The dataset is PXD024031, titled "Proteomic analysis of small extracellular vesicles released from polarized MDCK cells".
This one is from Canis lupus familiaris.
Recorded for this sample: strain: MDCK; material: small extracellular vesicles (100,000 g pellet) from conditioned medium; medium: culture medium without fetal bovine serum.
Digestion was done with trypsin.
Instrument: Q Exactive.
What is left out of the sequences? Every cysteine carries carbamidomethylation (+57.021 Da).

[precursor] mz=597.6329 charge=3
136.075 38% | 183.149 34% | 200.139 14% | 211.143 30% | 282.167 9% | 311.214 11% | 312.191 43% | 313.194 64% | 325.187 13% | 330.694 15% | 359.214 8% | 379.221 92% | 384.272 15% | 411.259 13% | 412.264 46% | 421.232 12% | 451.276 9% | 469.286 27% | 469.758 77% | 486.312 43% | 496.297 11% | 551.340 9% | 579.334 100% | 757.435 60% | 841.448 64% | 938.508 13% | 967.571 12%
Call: TQGANFAYPPGSSQPIR [tentative, 60%]; else other [tentative, 40%]
Precursor neutral mass: 1789.877 Da
Peak assignments: 136.075 (imm Y), 421.232 (y8 2+), 469.758 (y9 2+), 496.297 (y4-NH3), 841.448 (y8), 938.508 (y9)